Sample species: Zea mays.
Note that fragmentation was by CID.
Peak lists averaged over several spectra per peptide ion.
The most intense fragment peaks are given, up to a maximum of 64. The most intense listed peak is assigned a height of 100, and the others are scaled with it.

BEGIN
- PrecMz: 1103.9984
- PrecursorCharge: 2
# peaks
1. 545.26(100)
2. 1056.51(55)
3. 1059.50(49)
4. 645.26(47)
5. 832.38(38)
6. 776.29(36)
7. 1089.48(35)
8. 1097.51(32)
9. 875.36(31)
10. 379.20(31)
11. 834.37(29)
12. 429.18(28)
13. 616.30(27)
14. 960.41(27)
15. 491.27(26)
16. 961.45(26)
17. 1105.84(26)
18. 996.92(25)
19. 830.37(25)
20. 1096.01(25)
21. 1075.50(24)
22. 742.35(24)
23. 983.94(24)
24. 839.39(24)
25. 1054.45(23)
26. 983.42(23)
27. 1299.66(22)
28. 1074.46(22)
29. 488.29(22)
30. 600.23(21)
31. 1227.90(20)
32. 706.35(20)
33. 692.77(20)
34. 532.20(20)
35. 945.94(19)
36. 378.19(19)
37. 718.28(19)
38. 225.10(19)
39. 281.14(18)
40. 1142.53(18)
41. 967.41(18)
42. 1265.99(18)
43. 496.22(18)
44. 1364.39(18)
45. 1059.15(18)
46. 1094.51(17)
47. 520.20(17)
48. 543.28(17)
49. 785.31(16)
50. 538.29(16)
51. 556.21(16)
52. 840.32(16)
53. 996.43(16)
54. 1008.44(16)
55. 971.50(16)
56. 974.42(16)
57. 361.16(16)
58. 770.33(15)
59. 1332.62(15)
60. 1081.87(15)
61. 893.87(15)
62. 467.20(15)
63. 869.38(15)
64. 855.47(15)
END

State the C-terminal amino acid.
K = lysine.

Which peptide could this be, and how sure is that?
NQWESMVC(+57.02)LVQSEAPWDK
How sure: 99%

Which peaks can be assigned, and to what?
b2-H2O	225.10
b3	429.18
y4	545.26
y5	616.30
b5	645.26
b6	776.29
y7	832.38
b7	875.36
y8	960.41
y16-NH3(2+)	974.42
y9	1059.50
y11	1332.62

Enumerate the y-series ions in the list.
y4, y5, y7, y8, y9 and y11.

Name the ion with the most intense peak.
The annotation at m/z 545.26 is y4, which stands for the last 4 residues (PWDK), charge 1+.